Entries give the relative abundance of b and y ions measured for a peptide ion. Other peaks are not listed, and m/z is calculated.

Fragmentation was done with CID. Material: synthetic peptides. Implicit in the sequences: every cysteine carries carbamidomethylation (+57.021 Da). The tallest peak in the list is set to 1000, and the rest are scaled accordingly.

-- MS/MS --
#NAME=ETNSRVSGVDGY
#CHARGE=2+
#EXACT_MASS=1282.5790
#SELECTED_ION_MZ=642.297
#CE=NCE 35
#m/z (Th)	height	label
182.081	46	y1
231.098	16	b2
239.103	149	y2
344.175	1	b6++
345.140	6	b3
354.130	527	y3
416.201	32	b8++
432.173	8	b4
453.198	48	y4
465.736	42	b9++
470.230	9	y9++
510.219	252	y5
523.249	154	b10++
527.252	35	y10++
551.760	163	b11++
577.775	17	y11++
588.274	119	b5
597.251	372	y6
687.342	354	b6
696.320	122	y7
774.374	325	b7
831.396	80	b8
852.421	42	y8
930.464	1000	b9
939.453	42	y9
1045.491	151	b10
1053.496	76	y10
1102.512	64	b11
1154.544	1	y11

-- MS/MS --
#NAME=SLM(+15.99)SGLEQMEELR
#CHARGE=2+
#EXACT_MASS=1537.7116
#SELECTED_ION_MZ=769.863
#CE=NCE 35
#m/z (Th)	height	label
288.203	115	y2
348.159	38	b3
403.197	4	y6++
417.246	213	y3
435.191	38	b4
467.719	5	y7++
492.212	48	b5
524.261	11	y8++
546.288	256	y4
596.287	8	y10++
605.296	127	b6
669.805	1000	y11++
677.329	284	y5
726.347	66	y12++
734.339	144	b7
805.387	357	y6
862.398	133	b8
934.430	607	y7
993.438	132	b9
1047.514	187	y8
1104.535	282	y9
1122.481	143	b10
1191.567	484	y10
1251.523	84	b11
1338.603	48	y11
1364.607	116	b12

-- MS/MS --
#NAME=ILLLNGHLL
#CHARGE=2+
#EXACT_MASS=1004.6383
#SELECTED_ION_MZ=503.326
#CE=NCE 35
#m/z (Th)	height	label
227.175	443	b2
245.186	18	y2
340.259	215	b3
381.237	18	b7++
382.245	18	y3
390.242	131	y7++
437.779	66	b8++
439.266	100	y4
446.784	40	y8++
453.344	99	b4
553.309	319	y5
567.386	34	b5
624.408	5	b6
666.393	385	y6
761.467	47	b7
779.477	1000	y7
874.551	24	b8
892.561	53	y8